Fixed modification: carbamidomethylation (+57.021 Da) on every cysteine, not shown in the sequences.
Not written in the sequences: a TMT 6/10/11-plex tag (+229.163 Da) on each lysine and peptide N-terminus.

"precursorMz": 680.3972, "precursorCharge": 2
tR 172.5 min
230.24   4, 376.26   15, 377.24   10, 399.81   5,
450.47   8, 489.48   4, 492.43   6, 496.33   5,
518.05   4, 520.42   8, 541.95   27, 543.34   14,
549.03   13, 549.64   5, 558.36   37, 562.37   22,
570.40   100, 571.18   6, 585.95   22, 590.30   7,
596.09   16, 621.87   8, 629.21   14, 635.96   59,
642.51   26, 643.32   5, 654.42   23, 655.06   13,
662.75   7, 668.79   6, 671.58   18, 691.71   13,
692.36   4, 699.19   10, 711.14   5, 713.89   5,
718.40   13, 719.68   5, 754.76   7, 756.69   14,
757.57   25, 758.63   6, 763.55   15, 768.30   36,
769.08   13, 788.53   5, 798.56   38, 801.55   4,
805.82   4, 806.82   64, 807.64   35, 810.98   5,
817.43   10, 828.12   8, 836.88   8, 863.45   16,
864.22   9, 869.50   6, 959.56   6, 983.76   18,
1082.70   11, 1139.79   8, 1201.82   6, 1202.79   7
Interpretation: ITVVGVGQVGMA (prob. 99%)
Chemical formula: C57[13C]4H107N14[15N]O17S; Mass error: +0.3 ppm; Share of listed intensity explained: 18%; Bond coverage: 6 of 11; Protein: L-lactate dehydrogenase B chain (LDHB, P07195); Protein positions: 24-35; Species: Homo sapiens; Precursor neutral mass: 1358.780 Da; Termini: one end was not made by the enzyme; Order not fixed by the main ion series: I1-V3, G5-V6, G7-Q8, M11-A12
Assigned peaks: 377.24 (y4), 543.34 (b3), 562.37 (y6), 642.51 (b4), 643.32 (b4 isotope), 718.40 (y8), 798.56 (b6), 817.43 (y9), 983.76 (b8), 1082.70 (b9), 1139.79 (b10)

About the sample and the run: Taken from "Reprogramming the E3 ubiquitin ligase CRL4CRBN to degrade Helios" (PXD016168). The sample was taken from Homo sapiens. Digestion: trypsin. Mass spectrometer: Orbitrap Fusion Lumos. Fragmentation method: CID. Fragment masses are of low resolution, good to about 0.5 m/z.